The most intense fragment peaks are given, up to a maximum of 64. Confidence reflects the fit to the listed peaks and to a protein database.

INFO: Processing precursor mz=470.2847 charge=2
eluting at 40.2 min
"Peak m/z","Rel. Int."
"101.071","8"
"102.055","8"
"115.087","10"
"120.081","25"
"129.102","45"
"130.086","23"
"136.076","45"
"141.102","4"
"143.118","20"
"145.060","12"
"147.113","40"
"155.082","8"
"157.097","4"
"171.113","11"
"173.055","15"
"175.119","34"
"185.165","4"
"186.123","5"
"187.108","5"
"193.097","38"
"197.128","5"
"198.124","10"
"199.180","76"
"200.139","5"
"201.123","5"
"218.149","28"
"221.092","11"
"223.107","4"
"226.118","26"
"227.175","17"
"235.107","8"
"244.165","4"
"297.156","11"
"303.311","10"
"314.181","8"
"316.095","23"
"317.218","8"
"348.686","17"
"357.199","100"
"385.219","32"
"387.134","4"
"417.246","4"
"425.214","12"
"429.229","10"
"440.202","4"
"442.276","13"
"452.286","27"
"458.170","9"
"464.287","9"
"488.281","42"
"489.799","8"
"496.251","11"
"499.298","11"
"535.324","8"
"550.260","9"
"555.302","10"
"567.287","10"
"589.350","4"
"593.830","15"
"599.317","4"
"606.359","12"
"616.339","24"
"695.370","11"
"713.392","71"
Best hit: LLPQAQAAK
Estimated confidence: confident
Not ruled out: -
Monoisotopic mass: 938.5549 Da
Matched intensity: 55%
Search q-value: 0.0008
Identified fragments: 101.071: immonium Q | 129.102: y1-H2O | 130.086: y1-NH3 | 147.113: y1 | 198.124: int(PQ-CO) | 199.180: a2 | 200.139: y2-H2O | 201.123: y2-NH3 | 218.149: y2 | 226.118: int(PQ) | 227.175: b2 | 297.156: int(PQA) | 348.686: y7-NH3++ | 357.199: y7++ | 417.246: y4 | 425.214: int(PQAQ) | 452.286: b4 | 488.281: y5 | 496.251: int(PQAQA) | 567.287: int(PQAQAA) | 599.317: y6-NH3 | 616.339: y6 | 713.392: y7

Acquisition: Protein digestion was performed with trypsin. Measured on Q Exactive HF.